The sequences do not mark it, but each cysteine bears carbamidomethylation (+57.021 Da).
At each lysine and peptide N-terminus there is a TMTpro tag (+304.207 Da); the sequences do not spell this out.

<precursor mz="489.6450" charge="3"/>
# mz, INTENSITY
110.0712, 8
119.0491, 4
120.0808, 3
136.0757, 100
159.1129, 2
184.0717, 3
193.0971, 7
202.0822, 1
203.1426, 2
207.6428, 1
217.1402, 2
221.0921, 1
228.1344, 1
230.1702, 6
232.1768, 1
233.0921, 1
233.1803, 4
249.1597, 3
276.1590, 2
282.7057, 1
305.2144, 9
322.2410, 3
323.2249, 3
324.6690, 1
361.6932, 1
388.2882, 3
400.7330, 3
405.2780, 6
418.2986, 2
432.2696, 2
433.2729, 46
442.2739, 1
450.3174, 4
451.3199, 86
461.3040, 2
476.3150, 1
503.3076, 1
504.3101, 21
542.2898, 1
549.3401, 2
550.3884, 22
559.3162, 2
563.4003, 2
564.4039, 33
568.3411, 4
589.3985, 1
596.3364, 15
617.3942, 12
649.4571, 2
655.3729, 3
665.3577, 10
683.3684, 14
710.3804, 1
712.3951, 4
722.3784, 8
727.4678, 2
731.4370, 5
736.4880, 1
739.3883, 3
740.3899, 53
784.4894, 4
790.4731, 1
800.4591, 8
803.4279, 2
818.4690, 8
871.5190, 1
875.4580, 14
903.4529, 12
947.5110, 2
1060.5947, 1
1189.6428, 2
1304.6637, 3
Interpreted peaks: 451.3199 is y1 +K; 550.3884 is y2 +V; 649.4571 is y3 +V; 736.4880 is y4 +S; 433.2729 is b1 +Q; 504.3101 is b2 +A; 617.3942 is b3 +L; 731.4370 is b4 +N; 818.4690 is b5 +S; 800.4591 is b5-H2O; 405.2780 is a1; 476.3150 is a2; 589.3985 is a3; 790.4731 is a5; 305.2144 is cleaved tag
First choice: QALNSVVK, 99%
Molecular formula: C53[13C]14H117N13[15N]4O18
Precursor mass error: +1.2 ppm
Matched intensity: 38%
Bonds covered: 7 of 7
Measured neutral mass: 1465.913 Da

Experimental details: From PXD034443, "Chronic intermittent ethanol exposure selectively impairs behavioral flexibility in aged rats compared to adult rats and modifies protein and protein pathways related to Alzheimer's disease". The sample was sourced from Rattus norvegicus. Conditions of this sample: material: hippocampus; time: young adult (8 weeks old at start); tmt mix: ethanol gavage and water gavage rats; fraction: 11. Digest: trypsin. MS instrument: Q Exactive HF.